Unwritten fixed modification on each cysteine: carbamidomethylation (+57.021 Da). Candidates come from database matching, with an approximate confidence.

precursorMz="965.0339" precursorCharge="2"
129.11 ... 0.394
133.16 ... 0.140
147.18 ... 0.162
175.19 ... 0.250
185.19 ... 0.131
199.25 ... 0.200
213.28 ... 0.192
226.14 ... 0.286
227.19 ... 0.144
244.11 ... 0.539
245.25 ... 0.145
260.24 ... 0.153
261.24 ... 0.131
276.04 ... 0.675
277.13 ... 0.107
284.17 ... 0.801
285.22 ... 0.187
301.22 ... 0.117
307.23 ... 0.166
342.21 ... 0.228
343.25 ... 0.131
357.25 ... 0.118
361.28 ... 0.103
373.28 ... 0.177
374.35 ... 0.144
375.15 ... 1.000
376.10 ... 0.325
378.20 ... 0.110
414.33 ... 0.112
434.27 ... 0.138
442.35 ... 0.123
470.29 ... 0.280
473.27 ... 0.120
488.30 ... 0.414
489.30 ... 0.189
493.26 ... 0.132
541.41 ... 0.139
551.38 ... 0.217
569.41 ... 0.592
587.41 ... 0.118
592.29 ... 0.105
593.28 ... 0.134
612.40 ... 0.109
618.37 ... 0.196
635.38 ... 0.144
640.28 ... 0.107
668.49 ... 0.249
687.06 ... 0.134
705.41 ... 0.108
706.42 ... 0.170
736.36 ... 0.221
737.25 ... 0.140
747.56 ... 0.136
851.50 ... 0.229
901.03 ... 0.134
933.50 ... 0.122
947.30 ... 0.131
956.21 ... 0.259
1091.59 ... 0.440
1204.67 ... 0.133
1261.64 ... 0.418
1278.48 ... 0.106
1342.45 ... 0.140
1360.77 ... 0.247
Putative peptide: LIDKVVGITNEEAISTAR, 0.99
Modified residues: none; Formula: C83H145N23O29; Error: -2.4 ppm; Explained intensity: 31%; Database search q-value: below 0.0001; Neutral mass: 1928.053 Da; Order taken from the database: T9-E11, A13-I14, S15-A17
Explained peaks: 175.19: y1+; 199.25: a2+; 227.19: b2+; 342.21: b3+; 434.27: y4+; 442.35: a4+; 470.29: b4+; 541.41: a5+; 551.38: b5-H2O+; 569.41: b5+; 618.37: y6+; 668.49: b6+; 747.56: y7+; 956.21: parent-H2O++; 1091.59: y10+; 1204.67: y11+; 1261.64: y12+; 1360.77: y13+

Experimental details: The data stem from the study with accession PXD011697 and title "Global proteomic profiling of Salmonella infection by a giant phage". Sample origin: Salmonella phage SPN3US. Sample details: material: cells; medium: M9CA medium with glucose. The sample was digested using trypsin. The instrument in this experiment was Orbitrap Fusion Lumos. Low-resolution MS/MS; allow 0.5 m/z on fragment masses.